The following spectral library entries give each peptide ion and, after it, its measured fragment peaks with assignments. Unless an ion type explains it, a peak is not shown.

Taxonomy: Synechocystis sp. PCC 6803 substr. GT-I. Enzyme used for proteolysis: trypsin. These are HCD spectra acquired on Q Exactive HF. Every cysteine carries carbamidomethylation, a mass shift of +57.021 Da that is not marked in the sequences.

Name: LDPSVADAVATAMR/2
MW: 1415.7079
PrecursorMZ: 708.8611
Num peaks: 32
157.097 100 PS-CO internal
167.082 161 PS-H2O internal
171.113 43 VA internal
175.119 99 y1
185.092 376 PS internal
201.124 106 a2
229.119 99 b2
242.150 39 AVA internal
266.150 266 PSV-H2O internal
282.108 51 DPS-H2O internal
284.160 208 PSV internal
300.119 39 DPS internal
355.198 121 PSVA internal
357.177 29 VADA internal
377.198 65 y3
395.193 67 b4-H2O
470.224 139 PSVAD internal
478.244 89 y4
494.261 80 b5-H2O
512.271 59 b5
541.262 50 PSVADA internal
549.281 321 y5
583.309 30 b6
585.801 45 y12-H2O 2+
594.806 581 y12 2+
648.350 230 y6
719.387 324 y7
834.414 512 y8
905.451 999 y9
1004.520 322 y10
1091.549 289 y11
1188.605 186 y12
Assignment confidence: 99%

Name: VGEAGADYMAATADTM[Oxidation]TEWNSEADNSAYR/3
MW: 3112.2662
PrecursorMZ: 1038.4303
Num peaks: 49
231.080 82 TM[Oxidation]-H2O internal
231.097 54 TE internal
249.090 106 TM[Oxidation] internal
258.109 118 GEA internal
286.140 125 b3
288.119 81 TAD internal
301.130 58 WN internal
315.130 72 GEAG internal
338.182 227 y2
357.177 98 b4
409.219 140 y3
485.236 114 b6
496.252 177 y4
582.251 75 b7-H2O
600.262 143 b7
610.294 400 y5
708.292 56 y6-NH3
725.321 411 y6
745.312 72 b8-H2O
763.325 159 b8
779.337 57 y7-NH3
796.359 649 y7
876.355 89 b9-H2O
894.366 207 b9
908.377 61 y8-NH3
925.401 420 y8
947.394 82 b10-H2O
965.404 203 b10
994.425 73 y9-H2O
995.410 72 y9-NH3
1012.433 891 y9
1018.421 63 b11-H2O
1108.465 81 y10-H2O
1109.451 263 y10-NH3
1119.481 128 b12-H2O
1126.476 999 y10
1137.478 106 b12
1190.510 69 b13-H2O
1208.525 61 b13
1294.549 64 y11-H2O
1295.533 237 y11-NH3
1312.556 927 y11
1323.547 97 b14
1406.582 78 b15-H2O
1441.598 238 y12
1525.630 94 y13-NH3
1542.645 289 y13
1801.720 62 b18
1905.759 59 y16
Assignment confidence: 98%

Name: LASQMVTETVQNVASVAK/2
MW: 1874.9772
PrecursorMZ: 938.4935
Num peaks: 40
129.102 34 y1-H2O
147.113 50 y1
157.134 85 a2
185.128 190 b2
216.098 243 SQ internal
218.150 141 y2
260.106 41 QM internal
272.160 43 b3
287.135 93 ASQ internal
317.218 60 y3
342.177 42 VQN internal
347.138 144 SQM internal
359.175 42 QMV internal
382.208 97 b4-H2O
400.219 109 b4
404.250 156 y4
418.175 93 ASQM internal
446.207 58 SQMV internal
475.287 207 y5
513.249 60 b5-H2O
531.259 174 b5
574.356 65 y6
602.335 34 a6
612.317 56 b6-H2O
630.329 79 b6
688.399 141 y7
713.365 46 b7-H2O
793.914 32 y15-H2O 2+
799.432 65 y8-NH3
816.458 210 y8
915.526 187 y9
943.457 32 b9-H2O
1016.573 346 y10
1127.606 41 y11-H2O
1145.616 292 y11
1228.653 72 y12-H2O
1246.664 999 y12
1327.721 40 y13-H2O
1345.733 468 y13
1476.773 246 y14
Assignment confidence: 99%